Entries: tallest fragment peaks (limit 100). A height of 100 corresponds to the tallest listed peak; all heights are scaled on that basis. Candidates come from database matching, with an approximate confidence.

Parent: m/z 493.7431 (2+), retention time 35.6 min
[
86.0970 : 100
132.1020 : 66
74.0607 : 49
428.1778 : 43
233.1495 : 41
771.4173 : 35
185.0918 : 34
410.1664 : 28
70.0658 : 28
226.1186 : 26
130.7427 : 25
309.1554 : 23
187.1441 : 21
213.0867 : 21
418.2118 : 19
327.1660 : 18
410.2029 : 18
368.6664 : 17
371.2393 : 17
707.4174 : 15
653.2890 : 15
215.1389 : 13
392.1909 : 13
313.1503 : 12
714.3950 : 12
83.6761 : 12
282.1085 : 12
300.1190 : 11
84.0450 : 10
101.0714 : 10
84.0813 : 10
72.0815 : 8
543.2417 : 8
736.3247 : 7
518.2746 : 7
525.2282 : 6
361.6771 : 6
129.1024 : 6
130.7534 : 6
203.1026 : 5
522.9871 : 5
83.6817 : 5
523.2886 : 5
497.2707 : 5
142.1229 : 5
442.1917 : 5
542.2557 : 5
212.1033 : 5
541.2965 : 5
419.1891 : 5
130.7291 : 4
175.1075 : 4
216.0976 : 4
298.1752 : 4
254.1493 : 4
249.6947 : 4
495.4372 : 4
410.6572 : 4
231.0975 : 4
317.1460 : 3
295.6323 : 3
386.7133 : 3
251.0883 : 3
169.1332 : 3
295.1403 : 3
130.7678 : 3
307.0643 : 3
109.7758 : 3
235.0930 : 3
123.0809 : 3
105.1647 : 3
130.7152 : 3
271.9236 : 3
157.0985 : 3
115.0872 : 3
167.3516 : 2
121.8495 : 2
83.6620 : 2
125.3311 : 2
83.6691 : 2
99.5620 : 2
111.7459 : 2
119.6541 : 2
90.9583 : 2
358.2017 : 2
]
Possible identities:
  DPSQPQTTI [very strong]
Modified residues: none
Molecular formula: C41H67N11O17
Theoretical neutral mass: 985.4716 Da
Share of listed intensity explained: 62%
Bond coverage: 7 of 8
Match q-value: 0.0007
Order taken from the database: D1-P2
Assignments: 70.0658 imm. P, 74.0607 imm. T, 84.0450 imm. Q-17, 86.0970 imm. L/I, 101.0714 imm. Q, 132.1020 y1, 175.1075 int TT-28, 185.0918 a2, 203.1026 int TT, 213.0867 b2, 215.1389 y2-18, 216.0976 int SQ, 226.1186 int QP, 233.1495 y2, 282.1085 b3-18, 295.1403 int PSQ-18, 300.1190 b3, 309.1554 int PQT-18, 313.1503 int PSQ, 327.1660 int PQT, 410.1664 b4-18, 410.2029 int PSQP, 428.1778 b4, 525.2282 b5, 541.2965 y5-18, 653.2890 b6, 736.3247 b7-18

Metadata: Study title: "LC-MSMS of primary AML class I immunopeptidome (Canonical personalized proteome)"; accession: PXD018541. The sample originates from Homo sapiens. Conditions of this sample: material: leukemic blasts; clinical group: acute myeloid leukemia; extract: MHC class I peptides. Protease: none. MS instrument: Q Exactive HF.